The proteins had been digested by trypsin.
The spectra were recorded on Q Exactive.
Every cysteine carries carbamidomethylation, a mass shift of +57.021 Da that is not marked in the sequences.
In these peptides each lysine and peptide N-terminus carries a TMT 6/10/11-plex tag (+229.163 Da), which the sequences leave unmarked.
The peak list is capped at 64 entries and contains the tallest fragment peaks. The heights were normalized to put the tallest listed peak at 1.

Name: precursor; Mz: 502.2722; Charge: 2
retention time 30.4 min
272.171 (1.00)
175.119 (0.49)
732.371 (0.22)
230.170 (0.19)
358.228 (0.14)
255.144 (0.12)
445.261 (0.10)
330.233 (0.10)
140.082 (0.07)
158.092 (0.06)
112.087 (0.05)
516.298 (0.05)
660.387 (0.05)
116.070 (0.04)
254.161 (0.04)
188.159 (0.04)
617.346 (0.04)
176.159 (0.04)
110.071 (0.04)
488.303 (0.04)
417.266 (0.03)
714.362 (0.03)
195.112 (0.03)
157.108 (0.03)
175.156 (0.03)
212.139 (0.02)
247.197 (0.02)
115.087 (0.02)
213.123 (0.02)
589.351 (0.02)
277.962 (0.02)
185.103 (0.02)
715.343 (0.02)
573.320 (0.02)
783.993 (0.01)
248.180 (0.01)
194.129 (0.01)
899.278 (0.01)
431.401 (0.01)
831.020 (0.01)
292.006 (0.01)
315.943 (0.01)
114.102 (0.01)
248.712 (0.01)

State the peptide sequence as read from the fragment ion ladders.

The neutral mass is 1002.530 Da for the 2+ precursor at m/z 502.2722.

From the N-terminus, the b series, with one proton (1.007) as its origin:
b1 358.228: +357.221 = Q with the terminal +229.16
b2 445.261: +87.033 = S
b3 516.298: +71.037 = A
b4 617.346: +101.048 = T
b5 732.371: +115.025 = D
From the last b ion to the whole peptide (MH+ - H2O): 253.16 = a gap that could be P + R

So far the sequence reads QSATD{253.16}, with masses in place of the unread parts.

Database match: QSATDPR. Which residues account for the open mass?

PR accounts for the 253.16 gap (calc. 253.154).
Its calculated mass is 1002.530 Da, and the precursor gives 1002.530.

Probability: 99%
Ion assignments:
R-NH3 immonium: 112.09
y1-H2O: 157.11
y1-NH3: 158.09
y1: 175.12
cleaved tag: 230.17
y2-H2O: 254.16
y2-NH3: 255.14
y2: 272.17
a1: 330.23
b1: 358.23
a2: 417.27
b2: 445.26
a3: 488.30
b3: 516.30
a4: 589.35
b4: 617.35
b5-H2O: 714.36
b5-NH3: 715.34
b5: 732.37